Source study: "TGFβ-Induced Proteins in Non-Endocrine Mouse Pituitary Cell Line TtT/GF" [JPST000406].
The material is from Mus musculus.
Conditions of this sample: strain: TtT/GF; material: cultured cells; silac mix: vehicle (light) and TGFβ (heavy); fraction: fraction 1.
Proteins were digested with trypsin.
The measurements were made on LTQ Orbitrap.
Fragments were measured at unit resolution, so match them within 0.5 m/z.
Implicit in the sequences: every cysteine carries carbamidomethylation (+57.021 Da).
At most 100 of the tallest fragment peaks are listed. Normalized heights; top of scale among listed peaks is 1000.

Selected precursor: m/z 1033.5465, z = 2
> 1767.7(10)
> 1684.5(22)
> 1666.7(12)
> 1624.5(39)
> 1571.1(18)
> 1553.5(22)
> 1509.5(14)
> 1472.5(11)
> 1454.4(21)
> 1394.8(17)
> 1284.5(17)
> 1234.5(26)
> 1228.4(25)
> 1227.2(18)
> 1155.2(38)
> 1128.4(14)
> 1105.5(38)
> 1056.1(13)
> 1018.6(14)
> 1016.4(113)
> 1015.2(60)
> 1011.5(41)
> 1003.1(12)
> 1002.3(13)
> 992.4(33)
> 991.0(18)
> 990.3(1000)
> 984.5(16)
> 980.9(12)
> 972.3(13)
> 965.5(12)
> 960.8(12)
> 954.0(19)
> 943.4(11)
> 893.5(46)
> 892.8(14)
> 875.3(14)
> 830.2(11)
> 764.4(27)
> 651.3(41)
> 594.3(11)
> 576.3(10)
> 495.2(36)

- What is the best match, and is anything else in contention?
  LGGTIDDCELVEGLVLTQK[Label:13C(6)]
Reliability: very strong

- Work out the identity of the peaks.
  495.2 y4; 764.4 y7; 893.5 y8; 992.4 y9; 1105.5 y10; 1155.2 b11-18; 1234.5 y11; 1454.4 b14-18; 1553.5 b15-18; 1624.5 y14; 1684.5 b16

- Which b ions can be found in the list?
  b16.

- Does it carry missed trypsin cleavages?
  Missed cleavages: none.